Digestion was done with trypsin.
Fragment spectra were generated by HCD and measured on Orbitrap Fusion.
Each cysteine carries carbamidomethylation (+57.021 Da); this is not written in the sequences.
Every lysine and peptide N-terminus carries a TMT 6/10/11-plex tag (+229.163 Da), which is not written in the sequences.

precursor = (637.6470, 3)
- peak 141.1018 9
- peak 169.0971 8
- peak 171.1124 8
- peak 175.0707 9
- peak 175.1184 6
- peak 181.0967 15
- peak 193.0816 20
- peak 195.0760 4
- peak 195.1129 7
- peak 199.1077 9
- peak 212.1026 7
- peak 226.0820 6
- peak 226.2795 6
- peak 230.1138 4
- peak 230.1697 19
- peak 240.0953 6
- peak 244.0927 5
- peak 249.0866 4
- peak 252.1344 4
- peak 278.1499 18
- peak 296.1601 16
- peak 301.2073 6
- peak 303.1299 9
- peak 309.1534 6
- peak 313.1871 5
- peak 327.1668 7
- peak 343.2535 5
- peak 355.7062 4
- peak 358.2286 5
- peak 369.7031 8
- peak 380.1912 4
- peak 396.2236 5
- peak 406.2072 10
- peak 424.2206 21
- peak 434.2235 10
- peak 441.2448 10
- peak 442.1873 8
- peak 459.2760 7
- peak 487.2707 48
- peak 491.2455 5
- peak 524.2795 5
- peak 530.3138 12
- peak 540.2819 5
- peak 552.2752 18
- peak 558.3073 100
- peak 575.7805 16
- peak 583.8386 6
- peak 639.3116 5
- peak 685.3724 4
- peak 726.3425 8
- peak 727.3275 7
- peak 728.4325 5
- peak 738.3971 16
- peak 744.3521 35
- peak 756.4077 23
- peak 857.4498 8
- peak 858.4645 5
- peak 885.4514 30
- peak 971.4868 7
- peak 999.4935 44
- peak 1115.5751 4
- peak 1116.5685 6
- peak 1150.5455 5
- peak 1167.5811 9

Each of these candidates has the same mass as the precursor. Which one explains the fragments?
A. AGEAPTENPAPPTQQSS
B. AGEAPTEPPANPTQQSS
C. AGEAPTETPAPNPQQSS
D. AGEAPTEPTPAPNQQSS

A, sequence AGEAPTENPAPPTQQSS. Ion types: b and y; matched: 10 for A, 7 for B, 7 for C and 7 for D.

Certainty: 0.99
Fragment matches: 193.0816 = y_2, 744.3521 = y_7, 301.2073 = b_1, 358.2286 = b_2, 487.2707 = b_3, 558.3073 = b_4, 756.4077 = b_6, 885.4514 = b_7, 999.4935 = b_8, 1167.5811 = b_10, 175.0707 = y_2-H2O, 303.1299 = y_3-H2O, 726.3425 = y_7-H2O, 727.3275 = y_7-NH3, 738.3971 = b_6-H2O, 459.2760 = a_3, 530.3138 = a_4, 857.4498 = a_7, 141.1018 = internal AP-CO, 169.0971 = internal AP, 171.1124 = internal PT-CO, 181.0967 = internal PT-H2O, 195.1129 = internal PP, 199.1077 = internal PT, 212.1026 = internal NP, 226.0820 = internal EN-H2O, 230.1138 = internal TQ, 244.0927 = internal EN, 278.1499 = internal PPT-H2O, 296.1601 = internal PPT, 309.1534 = internal PTQ-H2O, 327.1668 = internal PTQ, 380.1912 = internal NPAP, 424.2206 = internal PPTQ, 552.2752 = internal PPTQQ, 639.3116 = internal PPTQQS, 230.1697 = whole tag